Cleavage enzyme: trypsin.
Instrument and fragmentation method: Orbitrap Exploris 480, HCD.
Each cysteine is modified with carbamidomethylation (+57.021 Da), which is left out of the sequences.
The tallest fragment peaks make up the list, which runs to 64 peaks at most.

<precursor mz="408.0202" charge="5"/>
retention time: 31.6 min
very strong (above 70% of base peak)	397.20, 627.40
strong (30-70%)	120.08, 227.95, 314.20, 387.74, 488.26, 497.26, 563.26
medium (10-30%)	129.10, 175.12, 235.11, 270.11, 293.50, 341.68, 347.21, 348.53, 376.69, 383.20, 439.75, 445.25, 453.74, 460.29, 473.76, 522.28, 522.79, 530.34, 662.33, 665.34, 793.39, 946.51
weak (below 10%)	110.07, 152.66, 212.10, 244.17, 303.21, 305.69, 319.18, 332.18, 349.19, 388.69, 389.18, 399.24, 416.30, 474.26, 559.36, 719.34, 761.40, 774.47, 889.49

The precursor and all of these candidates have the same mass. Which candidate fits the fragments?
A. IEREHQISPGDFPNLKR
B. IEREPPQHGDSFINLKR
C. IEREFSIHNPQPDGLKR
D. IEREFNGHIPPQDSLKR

A, namely IEREHQISPGDFPNLKR. The b and y ion matches total 21 for A, 5 for B, 4 for C and 4 for D.

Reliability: almost certain, 99%
Annotation: {"H immonium": 110.07, "F immonium": 120.08, "y1": 175.12, "internal PN": 212.10, "internal PGD": 270.11, "y2": 303.21, "y5-NH3^2+": 305.69, "y5^2+": 314.20, "y9^3+": 348.53, "b10^3+": 383.20, "y6^2+": 387.74, "b6-NH3^2+": 388.69, "b6^2+": 397.20, "b3": 399.24, "y3": 416.30, "y7^2+": 445.25, "b7^2+": 453.74, "y8^2+": 473.76, "b8-H2O^2+": 488.26, "b8^2+": 497.26, "y9^2+": 522.28, "y9^2+ iso1": 522.79, "y4": 530.34, "y5": 627.40, "b5": 665.34, "y6": 774.47, "b6": 793.39, "y7": 889.49, "y8": 946.51}
Likely also present: RFSGDVVLTAR [z=3] - y3 347.21, y4 460.29, y5 559.36, b5 563.26, b6 662.33, b7 761.40